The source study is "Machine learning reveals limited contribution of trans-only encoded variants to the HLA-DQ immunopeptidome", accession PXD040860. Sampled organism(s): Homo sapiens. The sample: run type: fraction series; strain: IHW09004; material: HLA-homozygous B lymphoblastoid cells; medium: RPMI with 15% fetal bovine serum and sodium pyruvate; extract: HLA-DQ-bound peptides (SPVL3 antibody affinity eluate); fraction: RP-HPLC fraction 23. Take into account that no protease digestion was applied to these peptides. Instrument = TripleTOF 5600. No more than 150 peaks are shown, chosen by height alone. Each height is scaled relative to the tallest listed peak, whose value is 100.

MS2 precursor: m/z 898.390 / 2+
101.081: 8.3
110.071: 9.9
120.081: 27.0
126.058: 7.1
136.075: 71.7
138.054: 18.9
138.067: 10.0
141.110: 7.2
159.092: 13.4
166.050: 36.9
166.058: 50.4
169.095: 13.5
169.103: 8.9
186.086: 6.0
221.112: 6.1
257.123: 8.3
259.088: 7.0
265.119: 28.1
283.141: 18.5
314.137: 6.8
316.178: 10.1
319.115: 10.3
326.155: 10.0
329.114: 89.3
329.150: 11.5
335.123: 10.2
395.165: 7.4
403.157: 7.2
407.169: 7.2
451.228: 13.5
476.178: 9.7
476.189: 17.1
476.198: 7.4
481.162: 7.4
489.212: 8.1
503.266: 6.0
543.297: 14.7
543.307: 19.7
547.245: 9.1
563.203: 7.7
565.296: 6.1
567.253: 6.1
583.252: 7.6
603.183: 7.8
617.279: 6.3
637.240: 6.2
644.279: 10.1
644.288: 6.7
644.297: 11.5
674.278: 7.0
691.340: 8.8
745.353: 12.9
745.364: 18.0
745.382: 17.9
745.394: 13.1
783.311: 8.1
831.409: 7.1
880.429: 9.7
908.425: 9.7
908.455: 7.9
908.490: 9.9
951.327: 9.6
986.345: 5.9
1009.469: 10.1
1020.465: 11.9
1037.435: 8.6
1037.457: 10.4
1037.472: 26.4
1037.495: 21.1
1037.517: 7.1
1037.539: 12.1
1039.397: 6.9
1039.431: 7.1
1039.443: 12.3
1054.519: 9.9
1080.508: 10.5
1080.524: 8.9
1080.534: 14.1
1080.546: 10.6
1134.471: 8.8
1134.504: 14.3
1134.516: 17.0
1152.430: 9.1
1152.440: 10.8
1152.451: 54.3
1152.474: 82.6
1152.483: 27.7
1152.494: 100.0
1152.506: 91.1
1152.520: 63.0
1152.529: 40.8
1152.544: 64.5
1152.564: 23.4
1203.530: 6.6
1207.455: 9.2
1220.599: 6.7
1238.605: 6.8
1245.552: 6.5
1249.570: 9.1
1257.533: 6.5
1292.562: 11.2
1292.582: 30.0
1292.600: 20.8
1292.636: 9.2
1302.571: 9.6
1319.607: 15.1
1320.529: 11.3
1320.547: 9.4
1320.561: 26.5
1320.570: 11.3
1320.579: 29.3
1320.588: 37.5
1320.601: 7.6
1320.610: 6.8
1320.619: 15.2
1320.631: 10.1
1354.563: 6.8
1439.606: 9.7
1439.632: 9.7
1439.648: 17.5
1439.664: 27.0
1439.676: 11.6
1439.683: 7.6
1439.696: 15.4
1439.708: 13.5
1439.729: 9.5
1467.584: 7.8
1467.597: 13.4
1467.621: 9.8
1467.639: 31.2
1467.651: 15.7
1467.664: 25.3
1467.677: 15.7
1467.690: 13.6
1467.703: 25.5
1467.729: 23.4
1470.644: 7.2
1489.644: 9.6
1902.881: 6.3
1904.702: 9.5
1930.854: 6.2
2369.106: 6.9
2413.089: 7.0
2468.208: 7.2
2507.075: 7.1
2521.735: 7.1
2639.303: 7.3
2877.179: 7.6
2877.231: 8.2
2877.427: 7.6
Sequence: ISWRSDYEDPAFYM[+15.9949]
Est. probability: 0.99
Modifications: oxidation on M14
Elemental formula: C82H110N18O26S
Calculated mass: 1794.7559 Da
Bonds covered: 9 of 13
Source protein: Interleukin-21 receptor (IL21R, Q9HBE5)
Interpreted peaks:
  120.08 imm(F)
  136.08 imm(Y)
  159.09 imm(W)
  166.05 y(1)+
  265.12 y(2)-CH4SO+
  329.11 y(2)+
  476.19 y(3)+
  543.31 b(4)+
  644.28 y(5)+
  745.36 b(6)+
  880.43 a(7)+
  908.43 b(7)+
  1009.47 a(8)+
  1020.47 b(8)-NH3+
  1037.47 b(8)+
  1134.47 b(9)-H2O+
  1152.49 b(9)+
  1249.57 b(10)+
  1292.60 a(11)+
  1302.57 b(11)-H2O+
  1320.59 b(11)+
  1439.66 a(12)+
  1467.65 b(12)+